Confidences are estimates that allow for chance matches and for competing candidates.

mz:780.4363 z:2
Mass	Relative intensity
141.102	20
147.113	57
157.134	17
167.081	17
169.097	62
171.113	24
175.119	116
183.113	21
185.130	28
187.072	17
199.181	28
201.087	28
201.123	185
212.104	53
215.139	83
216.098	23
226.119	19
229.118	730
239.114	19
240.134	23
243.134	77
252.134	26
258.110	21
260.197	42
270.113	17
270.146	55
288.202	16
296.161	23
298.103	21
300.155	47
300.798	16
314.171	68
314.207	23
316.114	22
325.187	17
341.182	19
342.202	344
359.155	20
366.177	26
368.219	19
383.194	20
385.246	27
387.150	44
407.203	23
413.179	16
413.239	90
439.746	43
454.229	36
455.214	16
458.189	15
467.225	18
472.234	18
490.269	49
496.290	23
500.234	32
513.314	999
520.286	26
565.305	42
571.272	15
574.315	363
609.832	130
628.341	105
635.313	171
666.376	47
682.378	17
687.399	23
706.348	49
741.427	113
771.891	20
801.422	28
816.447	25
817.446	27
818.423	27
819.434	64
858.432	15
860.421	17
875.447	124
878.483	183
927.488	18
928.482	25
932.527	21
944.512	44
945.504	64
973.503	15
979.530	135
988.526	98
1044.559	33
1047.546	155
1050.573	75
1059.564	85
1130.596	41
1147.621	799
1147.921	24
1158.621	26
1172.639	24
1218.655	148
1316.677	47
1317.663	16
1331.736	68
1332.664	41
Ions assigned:
ion	m/z
y(1) +R	175.119
y(2) +L	288.202
y(4) +PQ	513.314
y(5) +D	628.341
y(6) +L	741.427
y(7) +H	878.483
y(7)^2	439.746
y(8) +T	979.530
y(8)^2	490.269
y(9) +A	1050.573
y(10) +P	1147.621
y(10)^2	574.315
y(11) +A	1218.655
y(11)^2	609.832
y(12) +I	1331.736
y(12)^2	666.376
b(2) +VE	229.118
b(3) +I	342.202
b(4) +A	413.239
b(7) +PAT	682.378
b(8) +H	819.434
b(9) +L	932.527
b(10) +D	1047.546
y(4)-17	496.290
y(10)-17	1130.596
y(10)-18^2	565.305
b(8)-18	801.422
a(2)	201.123
a(3)	314.207
a(4)	385.246
int(AP-28)	141.102
int(IA-28)	157.134
int(AP)	169.097
int(IA)	185.130
int(EI-28)	215.139
int(PQ)	226.119
int(TH)	239.114
int(APA)	240.134
int(EI)	243.134
int(PAT-18)	252.134
int(PAT)	270.146
int(EIA-18)	296.161
int(EIA)	314.171
int(APAT)	341.182
int(HLD)	366.177
int(PATH)	407.203
int(LDPQ)	454.229
int(THLD)	467.225
int(PATHL)	520.286
int(PATHLD)	635.313
What it could be: {"VEIAPATHLDPQLR": "90%"}
Modified residues: none
Elemental formula: C69H114N20O21
Calculated mass: 1558.8467 Da
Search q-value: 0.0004
Protein: Pyruvate carboxylase, mitochondrial (Pc, P52873)
Residues: 275-288
Organism: Rattus norvegicus
Cleavage: one end was not made by the enzyme

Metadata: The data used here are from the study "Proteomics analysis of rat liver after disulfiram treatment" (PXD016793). This sample is of Rattus norvegicus origin. Experimental condition: strain: Sprague-Dawley; material: liver; treatment: none (standard diet alone); dose: 0 mg/kg body weight; medium: standard diet; time: 12 weeks. Protease: trypsin. Fragment spectra were generated by HCD and measured on Q Exactive.